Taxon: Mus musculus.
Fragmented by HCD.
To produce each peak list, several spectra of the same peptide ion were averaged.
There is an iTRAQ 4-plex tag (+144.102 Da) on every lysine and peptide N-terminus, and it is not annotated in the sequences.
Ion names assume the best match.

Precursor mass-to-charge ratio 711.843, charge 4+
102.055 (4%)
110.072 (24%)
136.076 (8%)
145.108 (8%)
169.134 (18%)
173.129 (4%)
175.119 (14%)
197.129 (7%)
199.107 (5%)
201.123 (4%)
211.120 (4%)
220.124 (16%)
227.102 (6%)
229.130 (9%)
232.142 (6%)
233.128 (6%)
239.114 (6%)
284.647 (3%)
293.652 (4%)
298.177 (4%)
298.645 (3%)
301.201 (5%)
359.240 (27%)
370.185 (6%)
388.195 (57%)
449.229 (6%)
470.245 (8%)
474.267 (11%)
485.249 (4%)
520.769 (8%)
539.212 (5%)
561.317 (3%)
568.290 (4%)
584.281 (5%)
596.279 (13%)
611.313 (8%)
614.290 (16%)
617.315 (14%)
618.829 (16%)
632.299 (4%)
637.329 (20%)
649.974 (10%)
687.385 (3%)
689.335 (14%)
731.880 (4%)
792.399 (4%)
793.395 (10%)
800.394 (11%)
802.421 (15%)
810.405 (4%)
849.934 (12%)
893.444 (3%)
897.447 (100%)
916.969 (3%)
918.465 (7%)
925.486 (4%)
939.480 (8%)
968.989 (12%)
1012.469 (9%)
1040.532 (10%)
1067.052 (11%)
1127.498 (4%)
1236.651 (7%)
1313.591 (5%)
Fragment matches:
m/z 102.055: immonium E
m/z 110.072: immonium H
m/z 136.076: immonium Y
m/z 145.108: tag ion
m/z 169.134: int(PV-CO)
m/z 173.129: int(VT-CO)
m/z 175.119: y1
m/z 197.129: int(PV)
m/z 199.107: int(PE-CO)
m/z 201.123: int(VT)
m/z 211.120: int(TH-CO)
m/z 227.102: int(PE)
m/z 229.130: y2-NH3
m/z 232.142: b1
m/z 239.114: int(TH)
m/z 298.177: int(PVT)
m/z 359.240: y3
m/z 388.195: b3-H3PO4
m/z 449.229: y7^2
m/z 474.267: y4
m/z 485.249: b4-H3PO4
m/z 539.212: int(DPYY)
m/z 614.290: b5-H3PO4
m/z 632.299: y19^4
m/z 637.329: y5
m/z 649.974: b14^3
m/z 687.385: int(LKWD)
m/z 689.335: int(KWDD)
m/z 793.395: y11^2
m/z 800.394: y6
m/z 810.405: b7-H3PO4
m/z 849.934: y12^2
m/z 897.447: y7
m/z 918.465: y13^2
m/z 968.989: y14^2
m/z 1012.469: y8
m/z 1067.052: y16^2
m/z 1127.498: y9
m/z 1313.591: y10
Best hit: SSS[Phospho]PEPVTHLKWDDPYYDIAR
Confidence: 75%
Lower-ranked matches: SS[Phospho]SPEPVTHLKWDDPYYDIAR 20%
Taxon: Mus musculus